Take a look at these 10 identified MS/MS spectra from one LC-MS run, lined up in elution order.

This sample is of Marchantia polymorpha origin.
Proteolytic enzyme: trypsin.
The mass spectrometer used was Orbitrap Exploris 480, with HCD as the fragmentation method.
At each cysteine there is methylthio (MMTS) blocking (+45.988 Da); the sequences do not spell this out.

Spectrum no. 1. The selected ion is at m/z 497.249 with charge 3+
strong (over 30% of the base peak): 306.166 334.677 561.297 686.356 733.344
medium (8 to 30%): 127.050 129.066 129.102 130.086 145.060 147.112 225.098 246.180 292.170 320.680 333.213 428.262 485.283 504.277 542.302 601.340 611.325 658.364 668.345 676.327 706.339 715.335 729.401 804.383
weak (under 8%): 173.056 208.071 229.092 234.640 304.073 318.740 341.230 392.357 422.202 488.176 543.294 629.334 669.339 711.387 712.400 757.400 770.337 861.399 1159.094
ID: RLASGGSGAGDGGNSVK
Assignment confidence: confident, 99%
Calculated monoisotopic mass: 1488.7281 Da
Observed mass: 1488.725 Da
Residues the ladder does not order: R1-A3, G13-N14
Fragment assignments: 686.356: b8; 733.344: y8; 561.297: y6; 306.166: b7-H2O(2+); 334.677: b8-H2O(2+); 676.327: y7; 658.364: a8; 542.302: b6; 147.112: y1; 729.401: a9; 129.102: y1-H2O; 127.050: SG-H2O internal; 601.340: a7; 611.325: b7-H2O; 504.277: y5; 485.283: b5; 145.060: SG internal; 129.066: GA internal; 804.383: y9; 130.086: y1-NH3; 715.335: y8-H2O; 668.345: b8-H2O; 333.213: y3; 428.262: b4; 246.180: y2; 173.056: GD internal; 861.399: y10; 629.334: b7; 341.230: b3; 757.400: b9; 422.202: y10-H2O(2+); 543.294: y6-H2O; 229.092: GGN internal

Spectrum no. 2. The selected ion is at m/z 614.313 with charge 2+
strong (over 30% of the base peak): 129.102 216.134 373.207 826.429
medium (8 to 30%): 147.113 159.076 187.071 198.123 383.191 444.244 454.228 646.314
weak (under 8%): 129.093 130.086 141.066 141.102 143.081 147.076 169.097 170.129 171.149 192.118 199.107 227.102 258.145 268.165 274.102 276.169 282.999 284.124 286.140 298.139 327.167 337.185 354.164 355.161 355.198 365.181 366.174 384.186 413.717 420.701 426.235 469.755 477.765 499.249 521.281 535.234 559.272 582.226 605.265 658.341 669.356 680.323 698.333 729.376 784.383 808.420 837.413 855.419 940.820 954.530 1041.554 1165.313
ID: GESKPAVDAPEK
Assignment confidence: confident, 99%
Calculated monoisotopic mass: 1226.6143 Da
Observed mass: 1226.611 Da
Residues the ladder does not order: G1-E2, P10-E11
Fragment assignments: 129.102: y1-H2O; 826.429: y8; 216.134: SK internal; 373.207: y3; 444.244: y4; 147.113: y1; 198.123: SK-H2O internal; 454.228: PAVDA internal; 187.071: b2; 383.191: PAVD internal; 159.076: a2; 413.717: y8(2+); 559.272: y5; 729.376: y7; 169.097: PA internal; 130.086: y1-NH3; 227.102: PE internal; 855.419: b9; 426.235: y4-H2O; 384.186: b4-H2O; 1041.554: y10; 658.341: y6; 808.420: y8-H2O; 669.356: b7; 268.165: PAV internal; 784.383: b8; 258.145: y2-H2O; 141.102: PA-CO internal; 199.107: PE-CO internal; 355.198: y3-H2O; 298.139: APE internal; 284.124: DAP internal; 521.281: y10(2+); 499.249: b5; 954.530: y9; 837.413: b9-H2O; 286.140: AVD internal; 274.102: b3; 477.765: y9(2+)

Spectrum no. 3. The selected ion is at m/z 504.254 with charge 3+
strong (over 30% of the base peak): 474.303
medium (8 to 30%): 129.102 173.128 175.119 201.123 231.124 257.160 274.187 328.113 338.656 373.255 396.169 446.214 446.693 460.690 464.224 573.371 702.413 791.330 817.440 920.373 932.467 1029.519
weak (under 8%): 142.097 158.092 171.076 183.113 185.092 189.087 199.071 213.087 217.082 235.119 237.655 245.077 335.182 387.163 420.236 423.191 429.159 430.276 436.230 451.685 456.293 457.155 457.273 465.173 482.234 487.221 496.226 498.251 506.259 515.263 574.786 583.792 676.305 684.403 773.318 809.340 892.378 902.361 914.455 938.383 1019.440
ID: ESKHPDDEVTVVR
Assignment confidence: confident, 99%
Calculated monoisotopic mass: 1509.7423 Da
Protein match: LysM domain-containing protein (AXG93_4448s1050, A0A176VD03)
Residues: 946-958
Observed mass: 1509.740 Da
Residues the ladder does not order: E1-S2
Fragment assignments: 474.303: y4; 373.255: y3; 573.371: y5; 175.119: y1; 920.373: b8-H2O; 396.169: b7-H2O(2+); 274.187: y2; 464.224: b4-H2O; 817.440: y7; 932.467: y8; 338.656: b6-H2O(2+); 257.160: y2-NH3; 1029.519: y9; 328.113: PDD internal; 173.128: VT-CO internal; 702.413: y6; 201.123: VT internal; 791.330: b7-H2O; 460.690: b8-H2O(2+); 213.087: PD internal; 457.155: PDDE internal; 938.383: b8; 515.263: y9(2+); 684.403: y6-H2O; 676.305: b6-H2O; 158.092: y1-NH3; 183.113: VT-H2O internal; 185.092: PD-CO internal; 189.087: a2; 245.077: DE internal; 482.234: b4; 1019.440: b9-H2O; 809.340: b7; 583.792: y10(2+); 465.173: HPDD internal; 235.119: HP internal; 199.071: b2-H2O; 914.455: y8-H2O; 457.273: y4-NH3; 237.655: y4(2+); 456.293: y4-H2O; 574.786: y10-H2O(2+); 506.259: y9-H2O(2+); 498.251: prec-H2O(3+); 217.082: b2

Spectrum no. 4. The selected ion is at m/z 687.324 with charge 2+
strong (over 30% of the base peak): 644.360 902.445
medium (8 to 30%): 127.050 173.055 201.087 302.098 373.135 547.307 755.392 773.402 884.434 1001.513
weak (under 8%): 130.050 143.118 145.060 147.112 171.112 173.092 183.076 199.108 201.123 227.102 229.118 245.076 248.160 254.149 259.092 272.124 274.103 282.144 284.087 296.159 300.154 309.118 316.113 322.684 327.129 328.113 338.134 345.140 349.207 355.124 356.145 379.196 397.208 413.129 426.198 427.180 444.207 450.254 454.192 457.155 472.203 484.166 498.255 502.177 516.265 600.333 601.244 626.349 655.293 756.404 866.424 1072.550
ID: GDEAVEEPPTTTK
Assignment confidence: confident, 99%
Calculated monoisotopic mass: 1372.6358 Da
Observed mass: 1372.633 Da
Residues the ladder does not order: G1-D2
Fragment assignments: 644.360: y6; 902.445: y8; 302.098: b3; 173.055: b2; 373.135: b4; 1001.513: y9; 201.087: EA internal; 773.402: y7; 547.307: y5; 755.392: y7-H2O; 884.434: y8-H2O; 626.349: y6-H2O; 355.124: b4-H2O; 145.060: a2; 1072.550: y10; 316.113: DEA internal; 349.207: y3; 284.087: b3-H2O; 296.159: PPT internal; 229.118: VE internal; 171.112: AV internal; 356.145: EEP internal; 472.203: b5; 259.092: EE internal; 143.118: AV-CO internal; 282.144: EAV-H2O internal; 444.207: a5; 345.140: a4; 245.076: DE internal; 397.208: PPTT internal; 300.154: EAV internal; 147.112: y1; 248.160: y2; 498.255: PPTTT internal; 450.254: y4; 201.123: VE-CO internal; 227.102: EP internal; 274.103: a3; 338.134: EEP-H2O internal; 183.076: EA-H2O internal; 601.244: b6; 173.092: EA-CO internal; 454.192: b5-H2O; 199.108: PT internal; 322.684: y6(2+)

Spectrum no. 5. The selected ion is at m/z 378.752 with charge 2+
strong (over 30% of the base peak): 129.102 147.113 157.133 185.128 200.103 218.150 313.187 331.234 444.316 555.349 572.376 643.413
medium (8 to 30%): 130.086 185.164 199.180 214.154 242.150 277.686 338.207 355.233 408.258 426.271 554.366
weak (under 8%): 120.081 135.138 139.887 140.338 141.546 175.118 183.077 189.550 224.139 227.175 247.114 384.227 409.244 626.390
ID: LAQLLAK
Assignment confidence: confident, 99%
Calculated monoisotopic mass: 755.4905 Da
Protein match: Vacuolar protein 8 (AXG93_4242s1210, A0A176VVL9)
Residues: 746-752
Observed mass: 755.489 Da
Residues the ladder does not order: none
Fragment assignments: 643.413: y6; 157.133: a2; 218.150: y2; 313.187: b3; 331.234: y3; 572.376: y5; 555.349: y5-NH3; 147.113: y1; 200.103: AQ internal; 185.128: b2; 444.316: y4; 129.102: y1-H2O; 242.150: QL internal; 426.271: b4; 130.086: y1-NH3; 355.233: QLL internal; 199.180: LL-CO internal; 214.154: QL-CO internal; 408.258: b4-H2O; 626.390: y6-NH3; 409.244: b4-NH3; 227.175: LL internal

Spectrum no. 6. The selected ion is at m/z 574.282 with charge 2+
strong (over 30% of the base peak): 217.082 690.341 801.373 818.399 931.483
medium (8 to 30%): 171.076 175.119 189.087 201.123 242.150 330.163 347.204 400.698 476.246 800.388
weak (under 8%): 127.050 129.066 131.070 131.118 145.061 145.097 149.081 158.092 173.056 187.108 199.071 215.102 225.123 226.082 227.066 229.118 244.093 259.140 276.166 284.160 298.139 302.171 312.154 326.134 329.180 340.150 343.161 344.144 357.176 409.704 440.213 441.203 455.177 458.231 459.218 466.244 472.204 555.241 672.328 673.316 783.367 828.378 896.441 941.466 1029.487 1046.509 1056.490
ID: TDIQDVEATR
Assignment confidence: confident, 99%
Calculated monoisotopic mass: 1146.5517 Da
Protein match: PWI domain-containing protein (AXG93_4776s1050, A0A176VTI4)
Residues: 492-501
Observed mass: 1146.549 Da
Residues the ladder does not order: D5-V6
Fragment assignments: 818.399: y7; 690.341: y6; 217.082: b2; 931.483: y8; 476.246: y4; 189.087: a2; 347.204: y3; 400.698: y7-H2O(2+); 201.123: DI-CO internal; 175.119: y1; 800.388: y7-H2O; 242.150: IQ internal; 330.163: b3; 1046.509: y9; 357.176: DIQ internal; 276.166: y2; 244.093: QD internal; 259.140: y2-NH3; 229.118: DI internal; 312.154: b3-H2O; 158.092: y1-NH3; 673.316: y6-NH3; 409.704: y7(2+); 326.134: DVE-H2O internal; 344.144: DVE internal; 459.218: y4-NH3; 343.161: QDV internal; 472.204: DIQD internal; 302.171: a3; 1029.487: y9-NH3; 555.241: b5-H2O; 215.102: DV internal; 199.071: b2-H2O; 187.108: DV-CO internal; 440.213: b4-H2O; 466.244: y8(2+)

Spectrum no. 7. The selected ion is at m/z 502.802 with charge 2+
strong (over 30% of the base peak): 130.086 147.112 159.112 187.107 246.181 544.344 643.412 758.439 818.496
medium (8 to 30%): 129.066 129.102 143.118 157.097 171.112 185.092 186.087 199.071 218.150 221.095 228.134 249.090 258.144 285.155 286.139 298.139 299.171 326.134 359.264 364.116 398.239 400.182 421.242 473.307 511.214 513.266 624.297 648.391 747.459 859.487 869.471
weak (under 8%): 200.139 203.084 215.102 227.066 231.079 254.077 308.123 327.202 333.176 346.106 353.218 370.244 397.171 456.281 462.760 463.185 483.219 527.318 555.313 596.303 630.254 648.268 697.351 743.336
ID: SVAVTTSLVK
Assignment confidence: confident, 99%
Calculated monoisotopic mass: 1003.5914 Da
Observed mass: 1003.589 Da
Residues the ladder does not order: S1-V2, T5-S7
Fragment assignments: 159.112: a2; 147.112: y1; 818.496: y8; 187.107: b2; 246.181: y2; 130.086: y1-NH3; 129.102: y1-H2O; 648.391: y6; 258.144: b3; 359.264: y3; 747.459: y7

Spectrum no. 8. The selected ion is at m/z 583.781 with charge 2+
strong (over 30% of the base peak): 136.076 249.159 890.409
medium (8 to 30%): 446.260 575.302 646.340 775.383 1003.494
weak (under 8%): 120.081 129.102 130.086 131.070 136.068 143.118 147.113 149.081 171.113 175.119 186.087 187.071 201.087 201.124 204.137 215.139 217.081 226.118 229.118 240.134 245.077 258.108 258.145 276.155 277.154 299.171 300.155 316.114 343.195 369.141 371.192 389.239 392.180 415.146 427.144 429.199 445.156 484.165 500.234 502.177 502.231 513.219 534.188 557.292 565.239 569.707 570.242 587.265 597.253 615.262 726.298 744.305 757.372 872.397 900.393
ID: YIDEAEGLEK
Assignment confidence: confident, 99%
Calculated monoisotopic mass: 1165.5503 Da
Protein match: Importin subunit alpha (AXG93_154s1720, A0A176VIB3)
Residues: 461-470
Observed mass: 1165.547 Da
Residues the ladder does not order: none
Fragment assignments: 136.076: imm Y; 249.159: a2; 890.409: y8; 446.260: y4; 646.340: y6; 775.383: y7; 1003.494: y9; 575.302: y5; 258.145: y2-H2O; 276.155: y2; 245.077: DE internal; 277.154: b2; 147.113: y1; 316.114: DEA internal; 129.102: y1-H2O; 757.372: y7-H2O; 258.108: AEG internal; 872.397: y8-H2O; 389.239: y3; 130.086: y1-NH3; 392.180: b3; 201.087: EA internal; 557.292: y5-H2O; 171.113: GL internal; 429.199: IDEA internal; 143.118: GL-CO internal; 445.156: DEAE internal; 187.071: EG internal; 300.155: EGL internal; 217.081: DE-CO internal; 201.124: ID-CO internal; 229.118: ID internal; 371.192: AEGL internal

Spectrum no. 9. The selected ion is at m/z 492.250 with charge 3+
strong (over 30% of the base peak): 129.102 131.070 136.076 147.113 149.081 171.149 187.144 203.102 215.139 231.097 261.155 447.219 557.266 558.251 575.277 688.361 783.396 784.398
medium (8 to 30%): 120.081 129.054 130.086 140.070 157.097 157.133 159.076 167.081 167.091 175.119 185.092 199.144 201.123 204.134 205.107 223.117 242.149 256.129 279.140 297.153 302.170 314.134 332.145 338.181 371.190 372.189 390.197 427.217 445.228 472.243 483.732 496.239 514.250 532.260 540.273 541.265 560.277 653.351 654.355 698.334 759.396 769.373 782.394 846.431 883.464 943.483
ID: TETLSPSALQGEGGK
Assignment confidence: confident, 99%
Calculated monoisotopic mass: 1473.7311 Da
Protein match: Phosphoglycerate kinase (AXG93_1543s1030, A0A176VXE6)
Residues: 72-86
Observed mass: 1473.728 Da
Residues the ladder does not order: T1-E2
Fragment assignments: 447.219: y5; 558.251: y6-NH3; 575.277: y6; 261.155: y3; 203.102: a2; 129.102: y1-H2O; 688.361: y7; 231.097: b2; 187.144: TL-CO internal; 147.113: y1; 215.139: TL internal; 557.266: y6-H2O; 759.396: y8; 185.092: SP internal; 532.260: b5; 514.250: b5-H2O; 846.431: y9; 130.086: y1-NH3; 204.134: y2; 332.145: b3; 314.134: b3-H2O; 157.097: SP-CO internal; 201.123: LS internal; 256.129: PSA internal; 445.228: b4; 242.149: LQ internal; 698.334: b7-H2O; 427.217: b4-H2O; 769.373: b8-H2O; 167.081: SP-H2O internal; 279.140: y6-H2O(2+); 472.243: y10(2+); 372.189: y4-H2O; 390.197: y4; 302.170: TLS internal; 159.076: SA internal; 943.483: y10

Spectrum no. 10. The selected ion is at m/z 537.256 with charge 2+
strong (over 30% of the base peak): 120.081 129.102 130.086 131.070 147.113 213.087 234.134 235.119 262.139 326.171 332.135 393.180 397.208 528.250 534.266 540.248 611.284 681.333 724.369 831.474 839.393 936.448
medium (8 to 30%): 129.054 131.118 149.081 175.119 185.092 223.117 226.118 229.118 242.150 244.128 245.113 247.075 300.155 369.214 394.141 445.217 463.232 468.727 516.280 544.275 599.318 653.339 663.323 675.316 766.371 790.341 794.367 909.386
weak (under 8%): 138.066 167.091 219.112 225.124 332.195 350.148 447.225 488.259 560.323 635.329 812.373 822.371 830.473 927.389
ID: HPDLAFMDK
Assignment confidence: confident, 99%
Calculated monoisotopic mass: 1072.5012 Da
Protein match: Uncharacterized protein (AXG93_1052s1320, A0A176VU33)
Residues: 253-261
Observed mass: 1072.497 Da
Residues the ladder does not order: none
Fragment assignments: 936.448: y8; 235.119: b2; 147.113: y1; 129.102: y1-H2O; 262.139: y2; 130.086: y1-NH3; 120.081: imm F; 540.248: y4; 332.135: b3-H2O; 213.087: PD internal; 839.393: y7; 681.333: b6; 326.171: PDL internal; 393.180: y3; 528.250: prec-H2O(2+); 611.284: y5; 534.266: b5; 397.208: PDLA internal; 724.369: y6; 544.275: PDLAF internal; 909.386: b8-H2O; 468.727: y8(2+); 663.323: b6-H2O; 300.155: DLA internal; 244.128: y2-H2O; 463.232: b4; 394.141: FMD internal; 653.339: a6; 794.367: b7-H2O; 185.092: PD-CO internal; 229.118: DL internal; 247.075: MD internal; 245.113: y2-NH3; 675.316: PDLAFM internal; 445.217: b4-H2O; 822.371: y7-NH3; 447.225: DLAF internal; 812.373: b7; 350.148: b3; 219.112: AF internal; 332.195: LAF internal